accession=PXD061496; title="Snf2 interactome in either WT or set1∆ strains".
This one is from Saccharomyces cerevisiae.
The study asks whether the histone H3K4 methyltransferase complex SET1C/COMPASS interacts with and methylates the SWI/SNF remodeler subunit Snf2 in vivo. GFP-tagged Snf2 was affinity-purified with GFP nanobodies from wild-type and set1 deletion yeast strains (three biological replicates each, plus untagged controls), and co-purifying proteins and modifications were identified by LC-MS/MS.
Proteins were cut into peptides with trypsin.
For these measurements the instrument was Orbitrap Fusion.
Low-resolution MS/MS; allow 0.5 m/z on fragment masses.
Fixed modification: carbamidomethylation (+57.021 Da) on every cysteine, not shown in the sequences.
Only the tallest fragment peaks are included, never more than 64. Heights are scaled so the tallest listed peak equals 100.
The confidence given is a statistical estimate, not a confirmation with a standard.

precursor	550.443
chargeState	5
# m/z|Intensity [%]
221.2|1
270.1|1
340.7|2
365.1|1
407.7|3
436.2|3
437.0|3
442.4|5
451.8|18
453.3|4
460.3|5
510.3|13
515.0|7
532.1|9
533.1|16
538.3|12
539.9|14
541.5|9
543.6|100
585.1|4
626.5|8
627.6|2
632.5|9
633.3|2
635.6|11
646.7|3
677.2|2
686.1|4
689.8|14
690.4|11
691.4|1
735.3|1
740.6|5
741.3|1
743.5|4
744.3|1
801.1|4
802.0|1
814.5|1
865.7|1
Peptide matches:
1. KYDEITHPPSTTDDENGDKNDN[Deamidated]GGK (confidence 45%)
2. KYDEITHPPSTTDDEN[Deamidated]GDKNDNGGK (confidence 15%)
3. KYDEITHPPSTTDDENGDKN[Deamidated]DNGGK (confidence 10%)
The fragments leave the site open.
Observed mass: 2747.179 Da
Ion assignments (best match):
  453.3 y9++
  510.3 y10++
  632.5 y12++
  689.8 y13++
  460.3 y13+++
  740.6 y14++
  541.5 b9++
  635.6 b11++
  686.1 b12++
  743.5 b13++
  801.1 b14++
  626.5 b11-H2O++